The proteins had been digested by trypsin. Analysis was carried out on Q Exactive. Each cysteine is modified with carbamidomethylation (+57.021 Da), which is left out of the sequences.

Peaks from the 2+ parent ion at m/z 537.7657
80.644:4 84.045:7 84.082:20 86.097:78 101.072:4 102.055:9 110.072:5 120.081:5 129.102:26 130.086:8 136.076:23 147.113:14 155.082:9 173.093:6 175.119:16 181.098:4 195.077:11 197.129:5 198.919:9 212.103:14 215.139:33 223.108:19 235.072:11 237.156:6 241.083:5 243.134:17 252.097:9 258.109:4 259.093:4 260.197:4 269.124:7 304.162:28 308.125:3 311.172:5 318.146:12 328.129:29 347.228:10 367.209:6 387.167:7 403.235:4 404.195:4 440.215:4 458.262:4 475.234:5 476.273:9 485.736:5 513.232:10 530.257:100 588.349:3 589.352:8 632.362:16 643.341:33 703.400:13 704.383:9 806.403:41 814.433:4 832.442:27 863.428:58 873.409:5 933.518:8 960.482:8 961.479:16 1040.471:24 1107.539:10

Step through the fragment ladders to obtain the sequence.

Charge 2+ and m/z 537.7657 put the neutral mass of the precursor at 1073.517 Da.

Start at 19.018 (water plus a proton) and follow the y series from the C-terminus:
y1 175.119: +156.101 = R
y2 304.162: +129.043 = E
y4 530.257: +226.095 = a mass that would fit E + P
y5 643.341: +113.084 = L/I
y6 806.403: +163.062 = Y
y7 863.428: +57.025 = G
y8 960.482: +97.054 = P
Delta mass, final y ion to intact peptide (MH+): 114.04 = N

b series read N-terminus first; origin at a proton (1.007):
b2 212.103: +211.096 = a mass that would fit N + P
b3 269.124: +57.021 = G

These steps get as far as NPGYL<226.095>ER, leaving the gaps open. Any L could be I.

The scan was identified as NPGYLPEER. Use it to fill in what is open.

226.095 Da is PE, whose residues add up to 226.095.
Its calculated mass is 1073.514 Da, and the precursor gives 1073.517.

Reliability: very strong
Ion assignments: 175.119 = y1, 304.162 = y2, 530.257 = y4, 643.341 = y5, 806.403 = y6, 863.428 = y7, 960.482 = y8, 212.103 = b2, 269.124 = b3, 513.232 = y4-17, 195.077 = b2-17, 252.097 = b3-17, 155.082 = PG internal, 241.083 = EE-18 internal, 259.093 = EE internal, 318.146 = PGY internal, 84.045 = E-18 immonium, 86.097 = L/I immonium, 102.055 = E immonium, 136.076 = Y immonium